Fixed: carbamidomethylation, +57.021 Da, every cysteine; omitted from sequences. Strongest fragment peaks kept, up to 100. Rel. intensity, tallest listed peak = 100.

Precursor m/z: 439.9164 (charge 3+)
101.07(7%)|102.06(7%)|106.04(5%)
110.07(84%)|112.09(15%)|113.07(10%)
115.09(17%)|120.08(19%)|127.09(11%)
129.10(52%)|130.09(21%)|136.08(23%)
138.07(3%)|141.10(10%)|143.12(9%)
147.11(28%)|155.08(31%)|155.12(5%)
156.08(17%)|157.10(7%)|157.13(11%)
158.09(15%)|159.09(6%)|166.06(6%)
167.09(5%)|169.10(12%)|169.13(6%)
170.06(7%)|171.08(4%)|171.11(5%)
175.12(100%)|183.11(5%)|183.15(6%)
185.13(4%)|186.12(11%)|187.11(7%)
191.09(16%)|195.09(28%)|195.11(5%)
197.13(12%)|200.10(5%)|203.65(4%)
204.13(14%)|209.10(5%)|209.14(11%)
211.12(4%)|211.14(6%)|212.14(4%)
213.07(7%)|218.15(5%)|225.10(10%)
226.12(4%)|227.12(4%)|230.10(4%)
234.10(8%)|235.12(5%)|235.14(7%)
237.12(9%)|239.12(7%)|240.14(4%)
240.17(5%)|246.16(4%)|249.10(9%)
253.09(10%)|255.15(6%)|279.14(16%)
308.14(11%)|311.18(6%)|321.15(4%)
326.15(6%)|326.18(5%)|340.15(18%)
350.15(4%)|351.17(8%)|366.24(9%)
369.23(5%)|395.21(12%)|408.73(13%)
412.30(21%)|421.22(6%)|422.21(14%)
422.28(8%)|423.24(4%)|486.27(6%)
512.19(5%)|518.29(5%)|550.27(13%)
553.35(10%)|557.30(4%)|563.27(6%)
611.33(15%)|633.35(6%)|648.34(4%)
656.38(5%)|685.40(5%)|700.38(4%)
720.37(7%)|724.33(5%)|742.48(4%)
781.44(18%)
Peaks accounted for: 147.11 y1 | 204.13 y2 | 351.17 y3 | 550.27 y5 | 720.37 y7 | 129.10 b2 2+ | 130.09 y1-NH3 | 186.12 y2-H2O | 187.11 y2-NH3 | 486.27 y5-CH4SO | 656.38 y7-CH4SO | 240.17 b2-NH3 | 101.07 immonium Q | 120.08 immonium F
Putative peptide: KKPPFGIAQM(+15.99)GK [high, 99%]
Elemental formula: C60H100N16O15S; Error: -0.1 ppm; Share of listed intensity explained: 19%; Bonds covered: 6 of 11; Neutral mass: 1316.727 Da; Order not fixed by the main ion series: P3-F5, G6-I7, A8-Q9

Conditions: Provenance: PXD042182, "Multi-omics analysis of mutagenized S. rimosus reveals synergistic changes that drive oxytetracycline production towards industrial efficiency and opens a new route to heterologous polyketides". Sample from Streptomyces rimosus subsp. rimosus. Protease for the digest: trypsin. The instrument used was Q Exactive HF. The peak lists were processed by MaxQuant, which moves fragments of known charge to their 1+ m/z.